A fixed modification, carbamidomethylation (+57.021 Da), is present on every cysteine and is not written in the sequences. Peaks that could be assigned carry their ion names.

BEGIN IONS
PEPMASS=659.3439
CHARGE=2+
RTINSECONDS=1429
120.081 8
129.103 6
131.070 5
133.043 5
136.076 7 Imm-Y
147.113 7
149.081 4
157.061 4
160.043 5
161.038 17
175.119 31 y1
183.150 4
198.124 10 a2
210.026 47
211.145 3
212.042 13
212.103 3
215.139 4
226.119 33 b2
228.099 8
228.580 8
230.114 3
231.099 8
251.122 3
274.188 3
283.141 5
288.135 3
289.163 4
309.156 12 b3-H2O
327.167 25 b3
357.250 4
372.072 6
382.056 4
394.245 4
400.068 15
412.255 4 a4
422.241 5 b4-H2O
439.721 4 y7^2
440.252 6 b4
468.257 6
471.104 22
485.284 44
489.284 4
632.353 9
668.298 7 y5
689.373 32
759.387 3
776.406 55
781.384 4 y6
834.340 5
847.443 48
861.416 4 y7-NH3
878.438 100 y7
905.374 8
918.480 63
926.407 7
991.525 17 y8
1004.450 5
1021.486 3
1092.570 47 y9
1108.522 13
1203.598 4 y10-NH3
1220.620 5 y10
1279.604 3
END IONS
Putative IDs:
1. PQTLPLSYQDR (prob. 0.99)
Mods: none
Molecular formula: C58H92N16O19
Share of listed intensity explained: 38%
Bond coverage: 7 of 10
Taxon: Homo sapiens
Neutral mass: 1316.673 Da
Residues the ladder does not order: S7-D10

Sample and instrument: The sample is from Homo sapiens. The study characterises the protein content of stress granules in a neural human cell model carrying wild-type FUS or the ALS-linked FUS P525L mutant. Stress granules induced by arsenite were immunoprecipitated through GFP-tagged G3BP1, with beads-only controls, in triplicate. Conditions of this sample: material: stress granule immunoprecipitate; genotype: FUS P525L; treatment: anti-GFP pull-down (GFP-G3BP1); stress: sodium arsenite 0.5 mM. Protease used: trypsin. Note that the data were acquired on Orbitrap Exploris 480 with HCD fragmentation.